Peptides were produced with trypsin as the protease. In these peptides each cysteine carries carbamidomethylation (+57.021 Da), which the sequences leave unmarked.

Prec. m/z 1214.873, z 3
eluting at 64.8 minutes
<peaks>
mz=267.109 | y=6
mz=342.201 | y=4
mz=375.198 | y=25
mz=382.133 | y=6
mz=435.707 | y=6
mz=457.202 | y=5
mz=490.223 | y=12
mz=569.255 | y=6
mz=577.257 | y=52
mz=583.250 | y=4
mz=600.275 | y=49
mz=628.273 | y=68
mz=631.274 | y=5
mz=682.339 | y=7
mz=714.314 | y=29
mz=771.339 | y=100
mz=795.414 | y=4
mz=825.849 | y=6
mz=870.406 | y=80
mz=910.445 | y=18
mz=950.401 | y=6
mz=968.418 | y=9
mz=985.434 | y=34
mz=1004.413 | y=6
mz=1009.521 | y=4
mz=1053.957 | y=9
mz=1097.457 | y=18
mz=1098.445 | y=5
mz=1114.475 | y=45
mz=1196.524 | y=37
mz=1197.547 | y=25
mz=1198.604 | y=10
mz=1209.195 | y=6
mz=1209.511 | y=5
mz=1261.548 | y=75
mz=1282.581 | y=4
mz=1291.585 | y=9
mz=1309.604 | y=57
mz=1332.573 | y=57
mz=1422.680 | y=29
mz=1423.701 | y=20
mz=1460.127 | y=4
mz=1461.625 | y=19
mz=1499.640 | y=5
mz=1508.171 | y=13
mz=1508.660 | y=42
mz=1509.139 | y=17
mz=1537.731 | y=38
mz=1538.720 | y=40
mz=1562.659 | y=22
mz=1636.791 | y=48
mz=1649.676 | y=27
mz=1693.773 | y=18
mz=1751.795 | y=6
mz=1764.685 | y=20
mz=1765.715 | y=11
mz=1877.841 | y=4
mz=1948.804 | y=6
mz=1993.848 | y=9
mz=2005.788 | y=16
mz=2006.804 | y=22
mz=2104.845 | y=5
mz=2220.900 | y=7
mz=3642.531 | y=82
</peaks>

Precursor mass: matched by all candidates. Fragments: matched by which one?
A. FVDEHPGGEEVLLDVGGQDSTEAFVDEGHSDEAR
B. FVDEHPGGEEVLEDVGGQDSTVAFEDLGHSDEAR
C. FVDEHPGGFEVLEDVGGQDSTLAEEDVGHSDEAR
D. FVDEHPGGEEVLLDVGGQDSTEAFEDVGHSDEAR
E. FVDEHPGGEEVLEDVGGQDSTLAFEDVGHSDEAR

D - FVDEHPGGEEVLLDVGGQDSTEAFEDVGHSDEAR.

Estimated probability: 0.99
Fragment annotation: [(267.109, "int EH"), (342.201, "int EVL"), (375.198, "y3"), (382.133, "int DEH"), (435.707, "y8^2+"), (490.223, "y4"), (569.255, "int PGGEEV"), (577.257, "y5"), (600.275, "a5"), (628.273, "b5"), (631.274, "y11^2+"), (714.314, "y6"), (771.339, "y7"), (870.406, "y8"), (950.401, "b9-18"), (968.418, "b9"), (985.434, "y9"), (1097.457, "b10"), (1114.475, "y10"), (1196.524, "b11"), (1209.195, "p-17^3+"), (1261.548, "y11"), (1291.585, "b12-18"), (1309.604, "b12"), (1332.573, "y12"), (1422.680, "b13"), (1461.625, "y13"), (1499.640, "y29-17^2+"), (1508.171, "y29^2+"), (1537.731, "b14"), (1562.659, "y14"), (1636.791, "b15"), (1649.676, "y15"), (2006.804, "y19"), (2220.900, "y21")]